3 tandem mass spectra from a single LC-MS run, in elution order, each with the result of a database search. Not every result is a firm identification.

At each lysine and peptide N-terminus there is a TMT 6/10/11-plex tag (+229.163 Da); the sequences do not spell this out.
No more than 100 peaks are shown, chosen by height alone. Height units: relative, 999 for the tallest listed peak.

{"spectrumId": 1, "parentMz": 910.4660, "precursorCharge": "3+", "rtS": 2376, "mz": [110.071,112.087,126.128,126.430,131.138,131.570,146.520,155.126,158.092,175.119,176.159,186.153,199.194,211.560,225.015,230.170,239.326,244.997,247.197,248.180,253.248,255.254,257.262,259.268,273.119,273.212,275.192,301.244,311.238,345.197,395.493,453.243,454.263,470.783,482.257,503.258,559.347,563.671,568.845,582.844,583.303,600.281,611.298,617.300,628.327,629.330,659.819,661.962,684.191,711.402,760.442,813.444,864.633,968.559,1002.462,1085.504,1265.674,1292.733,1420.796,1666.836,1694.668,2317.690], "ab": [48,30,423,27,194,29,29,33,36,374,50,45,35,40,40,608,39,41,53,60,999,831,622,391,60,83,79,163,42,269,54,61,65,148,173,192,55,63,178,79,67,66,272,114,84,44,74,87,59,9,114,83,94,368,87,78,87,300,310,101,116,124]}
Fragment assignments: no ion series assigned
Interpretation: unknown

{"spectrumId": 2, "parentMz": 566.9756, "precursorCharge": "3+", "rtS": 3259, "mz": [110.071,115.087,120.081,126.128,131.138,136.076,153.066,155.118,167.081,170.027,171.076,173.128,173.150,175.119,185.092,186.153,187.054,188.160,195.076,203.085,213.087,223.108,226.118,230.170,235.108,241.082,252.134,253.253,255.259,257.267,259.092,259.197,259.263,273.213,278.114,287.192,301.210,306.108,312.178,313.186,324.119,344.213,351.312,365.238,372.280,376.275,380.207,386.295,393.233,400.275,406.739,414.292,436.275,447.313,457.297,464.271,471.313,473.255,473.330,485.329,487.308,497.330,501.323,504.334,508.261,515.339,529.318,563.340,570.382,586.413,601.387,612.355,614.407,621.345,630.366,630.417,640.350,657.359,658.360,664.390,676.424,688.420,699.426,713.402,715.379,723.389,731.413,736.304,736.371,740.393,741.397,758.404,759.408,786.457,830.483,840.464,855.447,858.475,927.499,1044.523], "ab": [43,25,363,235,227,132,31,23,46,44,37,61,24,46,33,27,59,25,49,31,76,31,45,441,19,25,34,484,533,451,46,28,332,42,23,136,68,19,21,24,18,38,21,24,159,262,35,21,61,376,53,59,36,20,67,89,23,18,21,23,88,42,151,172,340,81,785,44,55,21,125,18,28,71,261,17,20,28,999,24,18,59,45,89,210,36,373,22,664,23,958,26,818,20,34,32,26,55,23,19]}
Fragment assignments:
120.081 → immonium F
126.128 → reporter ion
131.138 → reporter ion
136.076 → immonium Y
230.170 → cleaved tag
365.238 → a1+
376.275 → y1+
393.233 → b1+
487.308 → y2-NH3+
504.334 → y2+
508.261 → b2+
601.387 → y3+
621.345 → b3+
688.420 → y4+
736.371 → b4+
Interpretation: YDLDFQSPQK 95%
Elemental formula: C72[13C]8H121N15[15N]2O23 | Taxon: Pisum sativum

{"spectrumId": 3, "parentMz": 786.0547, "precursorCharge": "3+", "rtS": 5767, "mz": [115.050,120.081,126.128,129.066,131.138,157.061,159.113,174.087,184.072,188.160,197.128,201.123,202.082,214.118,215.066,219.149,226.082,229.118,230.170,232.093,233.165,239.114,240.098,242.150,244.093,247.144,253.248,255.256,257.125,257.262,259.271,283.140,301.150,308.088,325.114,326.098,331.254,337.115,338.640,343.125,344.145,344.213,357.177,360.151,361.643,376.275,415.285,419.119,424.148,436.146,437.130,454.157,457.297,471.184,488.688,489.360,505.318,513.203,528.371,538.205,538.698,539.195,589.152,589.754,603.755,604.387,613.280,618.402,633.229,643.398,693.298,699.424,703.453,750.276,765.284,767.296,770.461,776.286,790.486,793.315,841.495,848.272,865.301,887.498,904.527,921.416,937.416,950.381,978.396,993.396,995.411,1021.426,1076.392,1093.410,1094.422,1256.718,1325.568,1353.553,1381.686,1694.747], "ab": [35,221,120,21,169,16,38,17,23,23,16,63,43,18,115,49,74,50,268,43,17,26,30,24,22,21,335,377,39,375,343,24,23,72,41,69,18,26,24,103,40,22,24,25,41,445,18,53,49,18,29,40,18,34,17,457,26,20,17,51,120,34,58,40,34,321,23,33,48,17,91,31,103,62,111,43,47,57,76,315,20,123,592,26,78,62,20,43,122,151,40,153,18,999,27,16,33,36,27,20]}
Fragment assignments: no ion series assigned
Interpretation: no confident match

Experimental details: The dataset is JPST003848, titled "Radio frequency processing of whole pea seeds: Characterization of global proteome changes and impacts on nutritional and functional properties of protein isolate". The sample was taken from Lathyrus oleraceus subsp. oleraceus. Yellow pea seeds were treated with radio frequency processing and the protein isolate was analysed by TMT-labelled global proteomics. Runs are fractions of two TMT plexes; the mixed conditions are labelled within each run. Protein isolate from pea seeds, TMT labelling, fractionation into 8 fractions per plex, LC-MS/MS on Q Exactive. Cleaved with trypsin. The spectra were recorded on Q Exactive.